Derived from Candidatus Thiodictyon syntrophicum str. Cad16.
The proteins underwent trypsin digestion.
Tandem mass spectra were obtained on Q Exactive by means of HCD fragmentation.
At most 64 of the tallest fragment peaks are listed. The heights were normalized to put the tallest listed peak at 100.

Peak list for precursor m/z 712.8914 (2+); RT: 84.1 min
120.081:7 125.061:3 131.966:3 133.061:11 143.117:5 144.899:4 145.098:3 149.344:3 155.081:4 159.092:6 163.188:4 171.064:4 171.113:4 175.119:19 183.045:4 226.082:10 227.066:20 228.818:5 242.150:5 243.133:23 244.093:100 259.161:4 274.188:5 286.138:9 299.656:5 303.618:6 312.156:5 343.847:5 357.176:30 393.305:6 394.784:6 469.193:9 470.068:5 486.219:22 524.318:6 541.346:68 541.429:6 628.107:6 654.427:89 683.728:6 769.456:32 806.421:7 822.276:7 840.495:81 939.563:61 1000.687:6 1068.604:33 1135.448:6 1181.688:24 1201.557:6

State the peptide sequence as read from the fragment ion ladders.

The precursor has m/z 712.8914 and charge 2+, which gives a neutral mass of 1423.768 Da.

The y series goes from the C-terminus, and its starting value is water plus a proton (19.018):
y1 175.119: +156.101 = R
y2 274.188: +99.069 = V
y 541.346: +267.158 = residues left unassigned
y 654.427: +113.081 = L/I
y 769.456: +115.029 = D
y 840.495: +71.039 = A
y 939.563: +99.068 = V
y 1068.604: +129.041 = E
y 1181.688: +113.084 = L/I
MH+ exceeds the last y ion by 243.09, corresponding to maybe D + Q, or E + N, or G + W; order not shown

b series | from N-terminus | start H+ (1.007):
b2 244.093: +243.086 = maybe D + Q, or E + N, or G + W; order not shown
b3 357.176: +113.083 = L/I
b4 486.219: +129.043 = E

Combined: <243.086>LEVADL<267.158>VR. These steps give only the mass of each gap. Each L may be isoleucine.

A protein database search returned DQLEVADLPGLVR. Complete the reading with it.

The gap of 243.086 is DQ, calculated 243.086.
The gap of 267.158 is PGL, calculated 267.158.
Total: 1423.767 Da calculated, 1423.768 Da from the precursor.

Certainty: firm
Fragment matches:
* 143.12 = internal VA-CO
* 155.08 = internal PG
* 171.11 = internal VA
* 175.12 = y1
* 226.08 = b2-H2O
* 227.07 = b2-NH3
* 242.15 = internal QL
* 243.13 = internal LE
* 244.09 = b2
* 274.19 = y2
* 286.14 = internal VAD
* 357.18 = b3
* 469.19 = b4-NH3
* 486.22 = b4
* 524.32 = y5-NH3
* 541.35 = y5
* 654.43 = y6
* 769.46 = y7
* 840.50 = y8
* 939.56 = y9
* 1068.60 = y10
* 1181.69 = y11